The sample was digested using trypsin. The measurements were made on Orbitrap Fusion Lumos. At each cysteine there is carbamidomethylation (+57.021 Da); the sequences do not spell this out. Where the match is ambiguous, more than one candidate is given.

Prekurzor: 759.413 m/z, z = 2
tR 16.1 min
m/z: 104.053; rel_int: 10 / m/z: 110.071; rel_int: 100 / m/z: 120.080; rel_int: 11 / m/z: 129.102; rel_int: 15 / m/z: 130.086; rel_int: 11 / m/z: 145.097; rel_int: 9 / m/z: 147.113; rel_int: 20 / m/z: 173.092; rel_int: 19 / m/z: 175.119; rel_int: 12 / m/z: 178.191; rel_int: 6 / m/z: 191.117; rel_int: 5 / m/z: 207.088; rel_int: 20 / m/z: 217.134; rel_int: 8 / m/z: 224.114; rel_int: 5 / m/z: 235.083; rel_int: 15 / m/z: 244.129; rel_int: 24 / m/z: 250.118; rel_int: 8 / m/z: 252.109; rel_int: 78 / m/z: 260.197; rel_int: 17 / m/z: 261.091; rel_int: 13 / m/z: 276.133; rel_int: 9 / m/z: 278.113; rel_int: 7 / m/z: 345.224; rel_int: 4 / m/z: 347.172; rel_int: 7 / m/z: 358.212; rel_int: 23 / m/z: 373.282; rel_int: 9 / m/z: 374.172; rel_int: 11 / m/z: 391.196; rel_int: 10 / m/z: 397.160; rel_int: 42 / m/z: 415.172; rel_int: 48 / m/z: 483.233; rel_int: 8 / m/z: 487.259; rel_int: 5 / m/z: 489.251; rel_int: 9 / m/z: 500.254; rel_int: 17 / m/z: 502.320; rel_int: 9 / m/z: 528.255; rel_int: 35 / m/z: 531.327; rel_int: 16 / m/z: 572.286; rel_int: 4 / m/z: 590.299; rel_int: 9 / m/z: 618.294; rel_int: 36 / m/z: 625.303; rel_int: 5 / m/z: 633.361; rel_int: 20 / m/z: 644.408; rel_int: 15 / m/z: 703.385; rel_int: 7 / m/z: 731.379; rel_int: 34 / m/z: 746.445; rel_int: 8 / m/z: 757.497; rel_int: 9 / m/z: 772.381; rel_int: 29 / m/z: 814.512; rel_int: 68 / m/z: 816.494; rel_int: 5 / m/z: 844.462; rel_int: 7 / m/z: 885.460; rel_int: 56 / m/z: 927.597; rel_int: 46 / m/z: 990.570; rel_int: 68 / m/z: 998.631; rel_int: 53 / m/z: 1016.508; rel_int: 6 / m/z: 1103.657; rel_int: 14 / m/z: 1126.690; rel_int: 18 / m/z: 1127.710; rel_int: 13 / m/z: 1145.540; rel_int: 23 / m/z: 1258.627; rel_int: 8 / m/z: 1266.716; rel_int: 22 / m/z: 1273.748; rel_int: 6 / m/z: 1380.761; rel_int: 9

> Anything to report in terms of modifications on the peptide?
Negative.

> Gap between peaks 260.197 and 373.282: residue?
A residue mass of 113.084, that of leucine or isoleucine (L/I), matches the observed gap of 113.085.

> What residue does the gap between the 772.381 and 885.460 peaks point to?
Between the peaks lies a gap of 113.079, matching leucine or isoleucine (L/I), for which the residue mass is 113.084.

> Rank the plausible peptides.
HNYLPFIMELLK
Certainty: 99%
Competing matches: none found

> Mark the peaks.
147.11 (y1+); 260.20 (y2+); 373.28 (y3+); 502.32 (y4+); 633.36 (y5+); 746.45 (y6+); 990.57 (y8+); 1103.66 (y9+); 1266.72 (y10+); 1380.76 (y11+); 252.11 (b2+); 415.17 (b3+); 528.26 (b4+); 625.30 (b5+); 772.38 (b6+); 885.46 (b7+); 1016.51 (b8+); 1145.54 (b9+); 1258.63 (b10+); 129.10 (y1-H2O+); 130.09 (y1-NH3+); 235.08 (b2-NH3+); 397.16 (b3-H2O+); 224.11 (a2+); 250.12 (internal-NY-CO); 261.09 (internal-ME); 278.11 (internal-NY); 358.21 (internal-LPF); 374.17 (internal-IME); 391.20 (internal-NYL); 487.26 (internal-IMEL); 489.25 (internal-PFIM); 618.29 (internal-PFIME); 731.38 (internal-PFIMEL); 104.05 (immonium M); 110.07 (immonium H); 120.08 (immonium F)